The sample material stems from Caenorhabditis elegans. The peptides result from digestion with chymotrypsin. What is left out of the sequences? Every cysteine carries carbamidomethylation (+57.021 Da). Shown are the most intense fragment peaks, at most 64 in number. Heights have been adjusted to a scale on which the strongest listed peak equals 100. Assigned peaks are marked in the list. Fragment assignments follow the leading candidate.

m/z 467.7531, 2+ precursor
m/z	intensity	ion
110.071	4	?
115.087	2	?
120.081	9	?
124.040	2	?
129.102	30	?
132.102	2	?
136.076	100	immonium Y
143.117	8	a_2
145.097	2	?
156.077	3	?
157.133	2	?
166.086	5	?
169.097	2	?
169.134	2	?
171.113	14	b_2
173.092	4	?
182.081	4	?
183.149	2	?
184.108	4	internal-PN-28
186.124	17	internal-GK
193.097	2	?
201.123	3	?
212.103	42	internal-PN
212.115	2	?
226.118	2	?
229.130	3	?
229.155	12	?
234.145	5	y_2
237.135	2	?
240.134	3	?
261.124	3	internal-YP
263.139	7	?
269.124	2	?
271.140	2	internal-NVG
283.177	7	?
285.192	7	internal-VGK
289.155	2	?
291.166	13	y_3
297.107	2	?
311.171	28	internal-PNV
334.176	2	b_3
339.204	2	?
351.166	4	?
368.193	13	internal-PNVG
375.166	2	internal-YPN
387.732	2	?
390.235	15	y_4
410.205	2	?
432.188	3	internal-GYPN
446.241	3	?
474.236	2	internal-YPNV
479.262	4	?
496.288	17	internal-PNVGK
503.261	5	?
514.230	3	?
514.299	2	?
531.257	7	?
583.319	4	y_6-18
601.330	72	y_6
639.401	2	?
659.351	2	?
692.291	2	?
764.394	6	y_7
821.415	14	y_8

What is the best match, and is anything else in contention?
IGYPNVGKS
Estimated confidence: secure